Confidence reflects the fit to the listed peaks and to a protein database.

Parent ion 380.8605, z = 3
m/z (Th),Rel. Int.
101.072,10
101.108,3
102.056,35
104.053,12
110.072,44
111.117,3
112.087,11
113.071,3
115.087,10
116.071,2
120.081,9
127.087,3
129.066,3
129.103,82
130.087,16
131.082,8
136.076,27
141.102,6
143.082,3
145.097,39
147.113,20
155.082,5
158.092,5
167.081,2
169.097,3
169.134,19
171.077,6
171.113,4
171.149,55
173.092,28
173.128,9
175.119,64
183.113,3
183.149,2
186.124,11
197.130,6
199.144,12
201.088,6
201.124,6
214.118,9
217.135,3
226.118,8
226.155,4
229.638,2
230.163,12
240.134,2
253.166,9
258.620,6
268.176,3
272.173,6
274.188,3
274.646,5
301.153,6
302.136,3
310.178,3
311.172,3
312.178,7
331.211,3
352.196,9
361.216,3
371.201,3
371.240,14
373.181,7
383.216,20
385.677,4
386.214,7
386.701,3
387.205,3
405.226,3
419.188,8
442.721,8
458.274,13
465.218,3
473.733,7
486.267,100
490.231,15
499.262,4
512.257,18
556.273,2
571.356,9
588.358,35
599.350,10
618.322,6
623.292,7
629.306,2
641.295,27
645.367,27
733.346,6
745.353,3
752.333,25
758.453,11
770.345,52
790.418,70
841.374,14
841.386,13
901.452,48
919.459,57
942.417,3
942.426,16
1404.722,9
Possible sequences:
* VVTAEEEAHR | 99%
Modifications: none
Calculated monoisotopic mass: 1139.5571 Da
Error: +2.2 ppm
Matched intensity: 30%
Cleavages seen: 8 of 9
Organism: Trypanosoma brucei
Peak labels: imm E (102.056), imm H (110.072), imm R-NH3 (112.087), y1-NH3+ (158.092), a2+ (171.149), y1+ (175.119), b2+ (199.144), int TAE (302.136), y2+ (312.178), y3+ (383.216), y6++ (385.677), y4+ (512.257), y5-H2O+ (623.292), b6+ (629.306), y5+ (641.295), y6-H2O+ (752.333), y6+ (770.345), y7+ (841.374), y8+ (942.426)

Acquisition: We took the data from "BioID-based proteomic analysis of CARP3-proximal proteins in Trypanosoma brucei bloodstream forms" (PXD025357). Sample organism: Trypanosoma brucei. Sample conditions: material: cells; time: bloodstream form. Protease: trypsin. MS/MS acquired on Q Exactive. These are deconvoluted peaks, so an ion of higher charge, the precursor included, can appear at its 1+ m/z.